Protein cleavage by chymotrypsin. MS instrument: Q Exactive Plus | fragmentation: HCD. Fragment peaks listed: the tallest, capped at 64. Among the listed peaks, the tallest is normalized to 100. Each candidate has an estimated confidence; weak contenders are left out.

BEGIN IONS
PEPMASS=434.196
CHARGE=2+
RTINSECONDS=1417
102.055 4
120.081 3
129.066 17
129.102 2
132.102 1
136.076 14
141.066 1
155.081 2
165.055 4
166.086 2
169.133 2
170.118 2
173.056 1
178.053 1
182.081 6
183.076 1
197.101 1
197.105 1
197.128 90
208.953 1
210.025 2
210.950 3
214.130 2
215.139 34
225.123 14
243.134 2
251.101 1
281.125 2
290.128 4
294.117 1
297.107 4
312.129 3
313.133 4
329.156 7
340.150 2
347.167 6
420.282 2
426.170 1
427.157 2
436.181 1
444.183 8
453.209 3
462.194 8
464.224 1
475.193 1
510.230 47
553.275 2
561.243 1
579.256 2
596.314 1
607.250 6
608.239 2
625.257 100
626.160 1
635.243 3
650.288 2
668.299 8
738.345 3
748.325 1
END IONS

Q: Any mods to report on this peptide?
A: No modifications to list.

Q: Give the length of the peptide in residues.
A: Number of residues: 7.

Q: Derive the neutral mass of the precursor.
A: Mass (neutral) 866.377 Da, computed as (m/z − 1.00728) × 2.

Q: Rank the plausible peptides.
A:
#1 EIDGRDY (confidence 99%)

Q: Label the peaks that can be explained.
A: y1 = 182.081 | y2 = 297.107 | y3 = 453.209 | y4 = 510.230 | y5 = 625.257 | y5^2 = 313.133 | y6 = 738.345 | b2 = 243.134 | y3-NH3 = 436.181 | y5-H2O = 607.250 | b2-H2O = 225.123 | b3-H2O = 340.150 | b5-H2O = 553.275 | b6-H2O = 668.299 | a1 = 102.055 | a2 = 215.139 | DG internal = 173.056 | GR internal = 214.130 | DGR internal = 329.156 | DGRD internal = 444.183 | Imm-Y = 136.076